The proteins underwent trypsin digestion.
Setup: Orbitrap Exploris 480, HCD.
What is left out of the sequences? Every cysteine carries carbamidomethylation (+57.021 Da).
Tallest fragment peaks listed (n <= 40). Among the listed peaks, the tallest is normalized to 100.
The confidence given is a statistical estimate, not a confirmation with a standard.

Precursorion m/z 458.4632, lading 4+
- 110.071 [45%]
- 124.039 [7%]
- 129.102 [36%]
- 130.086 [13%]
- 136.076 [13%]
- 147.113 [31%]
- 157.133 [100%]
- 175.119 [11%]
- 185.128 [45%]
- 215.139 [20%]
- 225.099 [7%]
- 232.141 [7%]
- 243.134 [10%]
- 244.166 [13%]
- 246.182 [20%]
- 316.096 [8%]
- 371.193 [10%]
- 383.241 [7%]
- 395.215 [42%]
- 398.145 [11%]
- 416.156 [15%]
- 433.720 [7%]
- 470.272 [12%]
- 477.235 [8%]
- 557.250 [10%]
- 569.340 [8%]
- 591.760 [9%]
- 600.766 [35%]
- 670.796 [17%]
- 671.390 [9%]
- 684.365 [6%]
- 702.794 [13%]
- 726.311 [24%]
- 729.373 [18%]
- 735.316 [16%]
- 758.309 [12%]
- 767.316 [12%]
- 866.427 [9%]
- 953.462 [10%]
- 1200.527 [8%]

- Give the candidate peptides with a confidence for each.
  IAIEGM(ox)SCSHCVSHVK - very high, 99%

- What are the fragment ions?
  a2 157.13, b2 185.13, H immonium 110.07, y1-18 129.10, y10^2 600.77, y1 147.11, y2 246.18, int(IE-28) 215.14, y6 729.37, y12-64^2 670.80, y13-64^2 735.32, y1-17 130.09, y12^2 702.79, y13^2 767.32, y13-18^2 758.31, y4 470.27, y9^2 557.25, y8 953.46, int(IE) 243.13, int(AIEG) 371.19, y10-18^2 591.76, y7 866.43, y5 569.34, y8^2 477.24, y10 1200.53, y3 383.24, int(SH) 225.10, y7^2 433.72

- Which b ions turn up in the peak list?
  b2.

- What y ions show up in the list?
  y1, y2, y3, y4, y5, y6, y7, y8, y9, y10, y12 and y13.

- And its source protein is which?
  Heavy metal transport/detoxification protein (GQ588_12605, A0A857DLE6), residues 5 to 20.